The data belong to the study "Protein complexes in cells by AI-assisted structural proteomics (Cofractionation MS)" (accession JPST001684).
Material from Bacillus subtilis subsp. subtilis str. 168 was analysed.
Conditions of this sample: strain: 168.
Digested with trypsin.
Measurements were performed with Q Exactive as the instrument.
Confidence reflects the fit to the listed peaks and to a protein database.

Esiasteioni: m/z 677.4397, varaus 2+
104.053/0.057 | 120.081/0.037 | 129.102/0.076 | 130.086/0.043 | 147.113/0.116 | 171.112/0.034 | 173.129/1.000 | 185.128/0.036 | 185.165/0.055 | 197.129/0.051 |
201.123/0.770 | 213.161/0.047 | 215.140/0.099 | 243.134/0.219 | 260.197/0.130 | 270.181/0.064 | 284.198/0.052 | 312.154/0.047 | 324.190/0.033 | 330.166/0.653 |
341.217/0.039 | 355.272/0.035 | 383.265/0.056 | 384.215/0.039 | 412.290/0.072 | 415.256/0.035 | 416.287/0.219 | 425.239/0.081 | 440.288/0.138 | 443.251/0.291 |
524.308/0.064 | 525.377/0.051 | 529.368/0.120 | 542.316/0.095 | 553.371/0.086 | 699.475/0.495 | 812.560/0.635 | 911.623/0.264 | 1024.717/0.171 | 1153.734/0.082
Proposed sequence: SLELVIGILGVLK
Probability: 0.99
Mods: none | Monoisotopic mass: 1352.8643 Da | Mass error: +0.4 ppm | Backbone bonds with an ion: 9 of 12 | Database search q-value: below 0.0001 | Source protein: Surfactin synthase subunit 3 (srfAC, Q08787) | Neutral mass: 1352.865 Da
Fragment annotation: 129.102 y1-H2O+, 130.086 y1-NH3+, 147.113 y1+, 171.112 int(IG), 173.129 a2+, 185.165 int(LV-CO), 201.123 b2+, 213.161 int(LV), 215.140 int(LE-CO), 243.134 int(LE), 260.197 y2+, 270.181 int(VIG), 284.198 int(IGI), 312.154 b3-H2O+, 330.166 b3+, 341.217 int(GILG), 383.265 int(LVIG), 415.256 a4+, 416.287 y4+, 425.239 b4-H2O+, 443.251 b4+, 524.308 b5-H2O+, 529.368 y5+, 542.316 b5+, 699.475 y7+, 812.560 y8+, 911.623 y9+, 1024.717 y10+